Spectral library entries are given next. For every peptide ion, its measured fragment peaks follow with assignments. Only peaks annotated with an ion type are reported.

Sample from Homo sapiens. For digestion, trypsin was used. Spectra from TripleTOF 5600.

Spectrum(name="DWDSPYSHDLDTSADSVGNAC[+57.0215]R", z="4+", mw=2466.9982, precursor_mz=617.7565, mz=[1331.517,1216.495,878.362,676.329,577.252,560.238,520.224,504.179,503.196,417.148,406.185,335.155,318.119,302.115,284.106,274.117,187.108,86.096], intensity=[6,4,5,9,100,3,8,4,4,5,6,4,3,11,4,22,3,3], ann=["b11","b10","y8","y6","y5","y11-H2O²⁺","y4","b4","y4-NH3","b3","y3","y2","y2-NH3","b2","b2-H2O","a2","internal SV","imm. L/I"])
Match confidence: 99%

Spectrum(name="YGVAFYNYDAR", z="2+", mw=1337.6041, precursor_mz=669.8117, mz=[1175.543,1019.444,948.418,801.358,638.300,320.155,221.096,175.120,136.076], intensity=[20,42,45,48,33,35,26,32,100], ann=["y10","y8","y7","y6","y5","b3","b2","y1","imm. Y"])
Match confidence: 99%

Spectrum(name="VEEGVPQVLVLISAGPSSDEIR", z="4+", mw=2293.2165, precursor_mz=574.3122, mz=[1018.485,931.444,860.411,803.383,706.333,619.308,566.284,537.335,514.261,417.242,415.188,402.197,286.138,229.115,201.127,175.120,86.095], intensity=[67,30,57,28,81,33,16,36,46,36,31,33,25,33,16,18,100], ann=["y10","y9","y8","y7","y6","y5","y11²⁺","internal PQVLV","b5","y3","b4","y7²⁺","internal EGV","b2","a2","y1","imm. L/I"])
Match confidence: 99%

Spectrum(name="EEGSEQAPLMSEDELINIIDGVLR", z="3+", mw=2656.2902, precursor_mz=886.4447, mz=[1369.754,1125.716,1072.474,1012.601,995.591,941.420,899.545,785.494,731.286,713.261,672.401,660.241,642.228,558.263,514.181,444.294,385.140,288.202,271.174,245.076,241.080,228.134,217.080,199.070], intensity=[4,9,10,10,5,9,100,21,21,12,46,4,5,5,5,62,5,8,6,11,5,6,5,5], ann=["y12","y10","b10","y9","y9-NH3","b9","y8","y7","b7","b7-H2O","y6","b6","b6-H2O","internal PLMSE","b5-H2O","y4","b4-H2O","y2","y2-NH3","internal ED","b2-H2O","internal IN","internal SE","internal SE-H2O"])
Match confidence: 99%